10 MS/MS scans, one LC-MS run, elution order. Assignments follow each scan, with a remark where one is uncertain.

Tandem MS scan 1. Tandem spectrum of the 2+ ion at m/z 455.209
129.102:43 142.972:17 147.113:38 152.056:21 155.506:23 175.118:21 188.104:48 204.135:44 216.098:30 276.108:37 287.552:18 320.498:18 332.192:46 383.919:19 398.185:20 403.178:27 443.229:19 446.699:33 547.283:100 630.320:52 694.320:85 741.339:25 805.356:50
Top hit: NTM[+15.9949]SQGAGK (confidence 99%)
Explained intensity: 67%
Bonds covered: 6 of 8
Ion assignments: y1-H2O (129.102), y1 (147.113), a2 (188.104), y2 (204.135), b2 (216.098), y4 (332.192), y8 2+ (398.185), y5-NH3 (443.229), precursor-NH3 2+ (446.699), y6 (547.283), y7-CH4SO (630.320), y7 (694.320)

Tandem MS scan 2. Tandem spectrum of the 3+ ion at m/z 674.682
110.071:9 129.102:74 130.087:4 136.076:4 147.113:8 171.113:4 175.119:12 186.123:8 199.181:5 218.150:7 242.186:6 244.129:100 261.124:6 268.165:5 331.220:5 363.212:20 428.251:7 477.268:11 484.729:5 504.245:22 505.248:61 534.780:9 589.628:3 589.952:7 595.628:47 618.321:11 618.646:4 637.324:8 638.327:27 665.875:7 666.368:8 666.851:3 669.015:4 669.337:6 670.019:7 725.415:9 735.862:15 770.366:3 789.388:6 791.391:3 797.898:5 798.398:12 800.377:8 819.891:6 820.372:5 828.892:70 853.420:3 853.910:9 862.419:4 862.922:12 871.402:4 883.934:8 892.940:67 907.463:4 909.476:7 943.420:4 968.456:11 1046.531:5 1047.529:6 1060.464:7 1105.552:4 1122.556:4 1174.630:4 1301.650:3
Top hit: LGKEGYTNIHTQAYEVAK (confidence 90%)
Explained intensity: 21%
Bonds covered: 9 of 17
Ion assignments: immonium H (110.071), y1-H2O (129.102), y1-NH3 (130.087), immonium Y (136.076), y1 (147.113), b2 (171.113), y2 (218.150), b4 (428.251), y11 2+ (637.324), y14-NH3 2+ (789.388), y7-NH3 (791.391), y14 2+ (797.898), b15 2+ (853.420), y15-NH3 2+ (853.910), y15 2+ (862.419), y8 (909.476), y9 (1046.531), y9 M+1 (1047.529)

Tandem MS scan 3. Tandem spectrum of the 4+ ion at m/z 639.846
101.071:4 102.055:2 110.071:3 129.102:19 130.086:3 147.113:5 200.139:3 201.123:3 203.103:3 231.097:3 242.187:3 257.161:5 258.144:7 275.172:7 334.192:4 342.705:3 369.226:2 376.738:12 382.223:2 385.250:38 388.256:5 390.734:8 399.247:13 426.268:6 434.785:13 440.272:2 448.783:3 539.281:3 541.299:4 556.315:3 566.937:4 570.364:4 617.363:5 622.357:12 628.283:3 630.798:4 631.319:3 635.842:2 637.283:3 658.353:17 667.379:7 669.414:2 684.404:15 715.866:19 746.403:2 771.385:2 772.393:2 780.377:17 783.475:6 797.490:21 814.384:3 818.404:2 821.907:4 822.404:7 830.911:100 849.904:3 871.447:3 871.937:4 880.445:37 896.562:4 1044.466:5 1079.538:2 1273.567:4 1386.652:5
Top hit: KLKAENIVTEDGQRDLETQIQK (confidence 99%)
Explained intensity: 68%
Bonds covered: 12 of 21
Ion assignments: immonium Q (101.071), immonium E (102.055), y1-H2O (129.102), y1-NH3 (130.086), y1 (147.113), int KA (200.139), int VT (201.123), int TE-CO (203.103), int TE (231.097), b2 (242.187), y2-H2O (257.161), y2-NH3 (258.144), y2 (275.172), b6-NH3 2+ (334.192), b6 2+ (342.705), y3 (388.256), b7-NH3 2+ (390.734), b7 2+ (399.247), b8-NH3 2+ (440.272), b8 2+ (448.783), b5 (570.364), y5 (617.363), y11 2+ (658.353), b6-NH3 (667.379), b6 (684.404), y12 2+ (715.866), y6 (746.403), y13-H2O 2+ (771.385), y20 3+ (772.393), b7 (797.490), y14-H2O 2+ (821.907), y14-NH3 2+ (822.404), y14 2+ (830.911), y15-H2O 2+ (871.447), y15-NH3 2+ (871.937), y15 2+ (880.445), b8 (896.562)

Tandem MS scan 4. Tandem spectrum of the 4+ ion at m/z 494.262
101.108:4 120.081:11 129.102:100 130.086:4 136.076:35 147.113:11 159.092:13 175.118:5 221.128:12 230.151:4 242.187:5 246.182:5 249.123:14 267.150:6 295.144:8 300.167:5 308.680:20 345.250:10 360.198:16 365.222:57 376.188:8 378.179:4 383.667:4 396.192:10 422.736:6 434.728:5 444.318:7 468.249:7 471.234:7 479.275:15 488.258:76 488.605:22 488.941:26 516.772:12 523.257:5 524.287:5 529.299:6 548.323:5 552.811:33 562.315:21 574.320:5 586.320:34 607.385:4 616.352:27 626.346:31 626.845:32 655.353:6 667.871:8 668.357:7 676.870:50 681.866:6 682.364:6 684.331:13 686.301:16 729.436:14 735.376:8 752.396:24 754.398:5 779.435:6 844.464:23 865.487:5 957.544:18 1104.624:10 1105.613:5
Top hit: KGSLEKYEPYGDYVVVK (confidence 99%)
Explained intensity: 25%
Bonds covered: 8 of 16
Ion assignments: a1 (101.108), y1-H2O (129.102), y1-NH3 (130.086), immonium Y (136.076), y1 (147.113), y2 (246.182), y3 (345.250), y4 (444.318), b8 2+ (468.249), b9 2+ (516.772), y5 (607.385), b6-NH3 (626.346), b12 2+ (684.331), y7 (779.435)
Further peaks fit a co-eluting peptide: KTFFLDLKQNAR, 3+, precursor 494.28. Ions: y1 (175.118), b2 (230.151), y3 (360.198), y4 (488.258), b4 (524.287), y5 (616.352), y6 (729.436), b6 (752.396), y7 (844.464), b7 (865.487), y9 (1104.624)

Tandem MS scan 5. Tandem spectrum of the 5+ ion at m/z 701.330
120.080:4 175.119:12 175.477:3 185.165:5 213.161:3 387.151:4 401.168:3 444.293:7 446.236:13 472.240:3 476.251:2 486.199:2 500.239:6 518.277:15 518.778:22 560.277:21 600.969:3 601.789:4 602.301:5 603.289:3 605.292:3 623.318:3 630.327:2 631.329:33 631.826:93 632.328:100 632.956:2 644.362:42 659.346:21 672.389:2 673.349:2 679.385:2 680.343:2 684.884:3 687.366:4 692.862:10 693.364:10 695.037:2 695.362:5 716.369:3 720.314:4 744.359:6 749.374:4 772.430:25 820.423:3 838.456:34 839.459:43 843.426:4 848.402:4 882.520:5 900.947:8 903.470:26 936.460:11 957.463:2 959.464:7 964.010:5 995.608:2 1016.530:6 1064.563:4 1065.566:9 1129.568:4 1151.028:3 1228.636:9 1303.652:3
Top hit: HHLDVFVNYDDKQVNFEEAPSAVQDEETAR (confidence 60%); something else (confidence 40%)
Ion assignments: immonium F (120.080), y1 (175.119), y4 (476.251), y11 2+ (601.789), b5 (602.301), y5 (605.292), y6 (720.314), b6 (749.374), b19 2+ (1151.028)
Further peaks fit a co-eluting peptide: DACTIARVEGIVR, 2+, precursor 701.88. Ions: y4 (444.293), b9 (959.464), b11 (1129.568), b12 (1228.636)

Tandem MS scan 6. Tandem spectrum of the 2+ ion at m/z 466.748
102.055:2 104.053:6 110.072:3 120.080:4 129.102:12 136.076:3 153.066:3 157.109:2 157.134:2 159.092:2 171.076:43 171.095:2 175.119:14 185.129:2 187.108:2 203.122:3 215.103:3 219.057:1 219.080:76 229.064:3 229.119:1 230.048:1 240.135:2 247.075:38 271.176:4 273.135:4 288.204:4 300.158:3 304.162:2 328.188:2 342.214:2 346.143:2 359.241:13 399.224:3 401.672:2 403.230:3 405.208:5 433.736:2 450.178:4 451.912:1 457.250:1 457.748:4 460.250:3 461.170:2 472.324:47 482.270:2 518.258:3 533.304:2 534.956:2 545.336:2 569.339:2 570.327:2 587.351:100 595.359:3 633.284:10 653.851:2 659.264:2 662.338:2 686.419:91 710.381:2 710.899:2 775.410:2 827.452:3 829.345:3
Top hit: DMVDLAIR (confidence 99%)
Explained intensity: 73%
Bonds covered: 6 of 7
Ion assignments: immonium M (104.053), y1-H2O (157.109), int LA-CO (157.134), y1 (175.119), int LA (185.129), int VD-CO (187.108), int VD (215.103), a2 (219.080), b2-H2O (229.064), int DL (229.119), b2 (247.075), y2-NH3 (271.176), y2 (288.204), int VDL (328.188), y3-NH3 (342.214), b3 (346.143), y3 (359.241), int VDLA (399.224), b4 (461.170), y4 (472.324), y5-H2O (569.339), y5-NH3 (570.327), y5 (587.351), y6 (686.419)

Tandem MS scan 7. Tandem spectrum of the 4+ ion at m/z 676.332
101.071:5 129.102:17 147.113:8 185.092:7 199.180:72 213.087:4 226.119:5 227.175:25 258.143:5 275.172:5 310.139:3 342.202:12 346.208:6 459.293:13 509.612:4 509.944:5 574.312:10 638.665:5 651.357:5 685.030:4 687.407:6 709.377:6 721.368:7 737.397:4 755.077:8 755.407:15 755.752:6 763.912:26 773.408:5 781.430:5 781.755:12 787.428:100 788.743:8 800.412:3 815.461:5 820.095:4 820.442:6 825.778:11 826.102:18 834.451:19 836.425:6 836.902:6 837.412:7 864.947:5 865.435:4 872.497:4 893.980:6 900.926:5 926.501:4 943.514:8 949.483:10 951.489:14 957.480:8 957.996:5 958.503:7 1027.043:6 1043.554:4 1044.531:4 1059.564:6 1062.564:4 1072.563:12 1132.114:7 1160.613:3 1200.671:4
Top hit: ETGPAGLYLQGMGVDRKDFNSFGSR (confidence 60%); something else (confidence 40%)
Ion assignments: immonium Q (101.071), b2-H2O (213.087), y15 2+ (836.902), y15 2+ M+1 (837.412), y16 2+ (900.926), y17 2+ (957.480)
Further peaks fit a co-eluting peptide: LLDPPLHEFLPQTKEQQLDLAQK, 4+, precursor 676.12. Ions: y1 (147.113), b2 (227.175), y2 (275.172), b3 (342.202), y3 (346.208), y4 (459.293), y6 (687.407), y7 (815.461), b9 (1062.564), y9 (1072.563)

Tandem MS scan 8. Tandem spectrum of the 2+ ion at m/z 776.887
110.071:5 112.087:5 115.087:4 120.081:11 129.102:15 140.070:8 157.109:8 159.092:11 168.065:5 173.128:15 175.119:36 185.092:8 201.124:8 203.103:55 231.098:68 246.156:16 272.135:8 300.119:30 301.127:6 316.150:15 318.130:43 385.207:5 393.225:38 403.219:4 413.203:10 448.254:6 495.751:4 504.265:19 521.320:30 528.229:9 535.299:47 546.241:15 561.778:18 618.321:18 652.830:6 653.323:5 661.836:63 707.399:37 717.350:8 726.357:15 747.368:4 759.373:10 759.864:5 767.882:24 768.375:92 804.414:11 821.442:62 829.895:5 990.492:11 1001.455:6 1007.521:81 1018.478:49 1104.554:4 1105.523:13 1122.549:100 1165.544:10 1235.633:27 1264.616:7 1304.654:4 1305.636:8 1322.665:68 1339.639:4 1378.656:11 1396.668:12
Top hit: TESLDWNWKFAR (confidence 90%)
Explained intensity: 82%
Bonds covered: 11 of 11
Ion assignments: immonium R-NH3 (112.087), immonium F (120.081), y1-H2O (157.109), immonium W (159.092), int SL-CO (173.128), y1 (175.119), int SL (201.124), a2 (203.103), b2 (231.098), y2 (246.156), b3-H2O (300.119), int WN (301.127), int SLD (316.150), b3 (318.130), y3 (393.225), b4-H2O (413.203), y7-NH3 2+ (495.751), y7 2+ (504.265), y4 (521.320), b5-H2O (528.229), b5 (546.241), y8 2+ (561.778), y9 2+ (618.321), y10-H2O 2+ (652.830), y10-NH3 2+ (653.323), y10 2+ (661.836), y5 (707.399), y11-H2O 2+ (717.350), y11 2+ (726.357), precursor-H2O 2+ (767.882), precursor-NH3 2+ (768.375), y6-NH3 (804.414), y6 (821.442), y7-NH3 (990.492), y7 (1007.521), y8-NH3 (1105.523), y8 (1122.549), y9 (1235.633), y10-H2O (1304.654), y10-NH3 (1305.636), y10 (1322.665)

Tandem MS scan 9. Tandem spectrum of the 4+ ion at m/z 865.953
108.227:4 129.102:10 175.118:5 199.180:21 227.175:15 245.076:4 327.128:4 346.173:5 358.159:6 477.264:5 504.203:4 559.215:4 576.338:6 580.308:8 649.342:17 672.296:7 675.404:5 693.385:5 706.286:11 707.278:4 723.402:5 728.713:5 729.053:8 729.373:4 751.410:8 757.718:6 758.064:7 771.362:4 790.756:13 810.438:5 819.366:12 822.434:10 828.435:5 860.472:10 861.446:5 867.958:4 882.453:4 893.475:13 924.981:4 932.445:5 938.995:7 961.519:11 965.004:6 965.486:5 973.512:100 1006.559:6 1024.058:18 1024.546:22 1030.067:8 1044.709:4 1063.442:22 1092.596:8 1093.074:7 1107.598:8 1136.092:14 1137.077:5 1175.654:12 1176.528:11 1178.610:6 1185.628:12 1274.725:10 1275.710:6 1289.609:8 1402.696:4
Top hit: IIPFSGDMAIEDLIPNDTMIVTITHSGYIKR (confidence 90%)
Explained intensity: 46%
Bonds covered: 14 of 30
Ion assignments: y1 (175.118), a2 (199.180), b2 (227.175), int ED (245.076), int PND (327.128), int IED (358.159), int PNDTM (559.215), y17 3+ (649.342), y6 (723.402), y13-NH3 2+ (751.410), y14 2+ (810.438), y7 (860.472), precursor-H2O 4+ (861.446), y15 2+ (867.958), y16 2+ (924.981), b9 (932.445), y8 (961.519), y17-NH3 2+ (965.004), y17 2+ (973.512), y18 2+ (1030.067), y10 (1175.654), y11 (1274.725), b12 (1289.609), b13 (1402.696)

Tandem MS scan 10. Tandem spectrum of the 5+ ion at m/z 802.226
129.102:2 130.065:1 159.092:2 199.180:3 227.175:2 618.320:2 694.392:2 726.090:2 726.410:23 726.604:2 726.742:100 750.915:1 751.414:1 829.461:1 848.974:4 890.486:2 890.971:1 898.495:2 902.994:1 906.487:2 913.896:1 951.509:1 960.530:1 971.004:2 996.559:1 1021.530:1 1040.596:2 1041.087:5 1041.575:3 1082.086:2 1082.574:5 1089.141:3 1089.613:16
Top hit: NIVRELNNEKVDILEWTEDPVTFVREALSPVEPR (confidence 60%); something else (confidence 40%)
Ion assignments: immonium W (159.092), y13 2+ (750.915), y13 2+ M+1 (751.414), y15 2+ (848.974), b15 2+ (890.486), y16 2+ (906.487), y17 2+ (971.004), y18 2+ (1021.530), b9 (1082.574)

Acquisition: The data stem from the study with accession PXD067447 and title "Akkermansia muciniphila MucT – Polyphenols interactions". Taxon: Akkermansia muciniphila ATCC BAA-835. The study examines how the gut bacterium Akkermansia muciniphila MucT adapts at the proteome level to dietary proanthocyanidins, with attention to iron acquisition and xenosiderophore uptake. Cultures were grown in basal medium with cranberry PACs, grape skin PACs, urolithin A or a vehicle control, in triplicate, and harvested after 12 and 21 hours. Recorded for this sample: strain: MucT (ATCC BAA-835); material: cells; medium: basal medium; treatment: vehicle control; time: 12 h. Proteolytic enzyme: trypsin. Precursors were fragmented using HCD; instrument: Orbitrap Exploris 480.